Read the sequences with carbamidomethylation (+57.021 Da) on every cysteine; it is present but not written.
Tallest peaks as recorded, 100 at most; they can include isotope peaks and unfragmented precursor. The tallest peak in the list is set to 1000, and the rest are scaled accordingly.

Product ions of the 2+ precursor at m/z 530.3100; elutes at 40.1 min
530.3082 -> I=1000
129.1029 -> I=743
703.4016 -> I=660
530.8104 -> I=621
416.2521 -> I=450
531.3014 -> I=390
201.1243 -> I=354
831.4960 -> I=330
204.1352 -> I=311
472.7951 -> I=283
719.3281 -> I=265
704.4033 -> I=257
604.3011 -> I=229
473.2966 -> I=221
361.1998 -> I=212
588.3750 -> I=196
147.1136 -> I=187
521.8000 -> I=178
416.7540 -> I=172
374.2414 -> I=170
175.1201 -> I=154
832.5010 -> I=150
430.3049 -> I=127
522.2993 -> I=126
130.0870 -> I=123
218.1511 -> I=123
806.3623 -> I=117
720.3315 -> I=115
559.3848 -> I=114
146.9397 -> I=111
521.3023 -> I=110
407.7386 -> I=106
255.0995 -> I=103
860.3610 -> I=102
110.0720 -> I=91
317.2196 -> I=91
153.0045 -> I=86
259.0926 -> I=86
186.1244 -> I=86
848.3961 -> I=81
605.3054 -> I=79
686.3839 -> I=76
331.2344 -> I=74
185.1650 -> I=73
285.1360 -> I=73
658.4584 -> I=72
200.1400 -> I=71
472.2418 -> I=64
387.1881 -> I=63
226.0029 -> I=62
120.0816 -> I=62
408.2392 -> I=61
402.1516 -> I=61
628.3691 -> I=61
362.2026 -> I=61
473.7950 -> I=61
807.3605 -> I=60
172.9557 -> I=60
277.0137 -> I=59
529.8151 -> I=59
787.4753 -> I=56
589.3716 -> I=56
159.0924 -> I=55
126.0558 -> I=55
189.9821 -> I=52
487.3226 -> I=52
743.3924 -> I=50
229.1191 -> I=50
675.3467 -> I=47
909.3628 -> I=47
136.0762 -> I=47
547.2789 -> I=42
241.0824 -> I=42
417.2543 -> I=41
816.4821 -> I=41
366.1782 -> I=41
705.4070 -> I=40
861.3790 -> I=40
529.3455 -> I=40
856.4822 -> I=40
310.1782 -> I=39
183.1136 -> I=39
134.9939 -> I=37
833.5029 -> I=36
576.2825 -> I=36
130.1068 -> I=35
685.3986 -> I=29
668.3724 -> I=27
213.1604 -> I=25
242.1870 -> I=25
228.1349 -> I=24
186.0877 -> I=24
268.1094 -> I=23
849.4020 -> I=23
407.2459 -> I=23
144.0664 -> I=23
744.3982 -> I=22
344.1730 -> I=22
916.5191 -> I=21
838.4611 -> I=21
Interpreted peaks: 530.3082 -> precursor(2+), 129.1029 -> y_1-H2O, 703.4016 -> y_7, 530.8104 -> precursor(2+) 13C, 416.2521 -> y_8(2+), 201.1243 -> a_2, 831.4960 -> y_8, 204.1352 -> y_2, 472.7951 -> y_9(2+), 704.4033 -> y_7 13C, 473.2966 -> y_9(2+) 13C, 588.3750 -> y_6, 147.1136 -> y_1, 521.8000 -> precursor-NH3(2+), 416.7540 -> y_8(2+) 13C, 374.2414 -> y_4, 832.5010 -> y_8 13C, 522.2993 -> precursor-NH3(2+) 13C, 130.0870 -> y_1-NH3, 521.3023 -> precursor-H2O(2+), 407.7386 -> y_8-NH3(2+), 317.2196 -> y_3, 186.1244 -> y_2-H2O, 472.2418 -> b_4, 387.1881 -> internal DTLG, 408.2392 -> y_8-NH3(2+) 13C, 473.7950 -> y_9(2+) 13C2, 487.3226 -> y_5, 743.3924 -> b_7, 229.1191 -> b_2, 417.2543 -> y_8(2+) 13C2, 705.4070 -> y_7 13C2, 856.4822 -> b_8, 833.5029 -> y_8 13C2, 130.1068 -> y_1-H2O 13C, 242.1870 -> internal LK, 228.1349 -> internal GLG, 407.2459 -> y_8-H2O(2+), 744.3982 -> b_7 13C
Proposed peptide: N[+0.9840]LKDTLGLGK (toss-up, 50%); N[+0.9840]LKDTLGIGK (toss-up, 50%)
The sequence fits with Ile and with Leu.

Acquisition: Sample source (organism): Homo sapiens. Digest: trypsin. Fragmentation: HCD.